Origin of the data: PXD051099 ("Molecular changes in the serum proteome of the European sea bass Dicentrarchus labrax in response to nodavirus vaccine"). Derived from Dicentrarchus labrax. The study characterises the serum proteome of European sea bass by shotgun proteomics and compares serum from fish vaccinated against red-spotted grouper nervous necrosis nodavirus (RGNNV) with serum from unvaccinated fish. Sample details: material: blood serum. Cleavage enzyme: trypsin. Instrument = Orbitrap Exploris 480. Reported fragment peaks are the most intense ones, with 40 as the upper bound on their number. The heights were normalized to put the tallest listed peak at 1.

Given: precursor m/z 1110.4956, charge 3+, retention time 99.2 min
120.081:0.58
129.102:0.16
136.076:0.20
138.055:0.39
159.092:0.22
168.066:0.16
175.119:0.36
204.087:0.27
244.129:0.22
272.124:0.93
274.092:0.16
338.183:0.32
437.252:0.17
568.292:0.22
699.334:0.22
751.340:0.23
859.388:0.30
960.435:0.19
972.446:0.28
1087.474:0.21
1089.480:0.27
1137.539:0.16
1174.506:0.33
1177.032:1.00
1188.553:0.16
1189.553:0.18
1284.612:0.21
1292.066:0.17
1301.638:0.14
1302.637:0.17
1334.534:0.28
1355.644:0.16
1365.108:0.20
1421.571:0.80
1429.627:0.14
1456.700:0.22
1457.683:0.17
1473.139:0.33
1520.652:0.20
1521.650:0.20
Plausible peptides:
1. DGVLSEFNDPGRVEFFVSC[Carbamidomethyl]SDC[Carbamidomethyl]LMMVYR - confident
Elemental formula: C144H217N37O46S4 | Intensity explained: 64% | Backbone bonds with an ion: 16 of 27 | Source protein: Saxitoxin and tetrodotoxin-binding protein 1 (A0A8C4IPC3) | Residues: 114-141 | Measured neutral mass: 3328.465 Da | Residues whose order the peaks leave open: D1-V3, F7-D9, P10-F16, C22-L23
Annotation: y19^2+ at 1177.032 | b3 at 272.124 | y11 at 1421.571 | Imm-F at 120.081 | y1 at 175.119 | y9 at 1174.506 | y24^2+ at 1473.139 | y2 at 338.183 | y7 at 972.446 | y10 at 1334.534 | y5 at 699.334 | y4 at 568.292 | a3 at 244.129 | y8 at 1087.474 | Imm-Y at 136.076 | y12 isotope at 1521.650 | y22^2+ at 1365.108 | y12 at 1520.652 | y3 at 437.252 | y23^2+ at 1429.627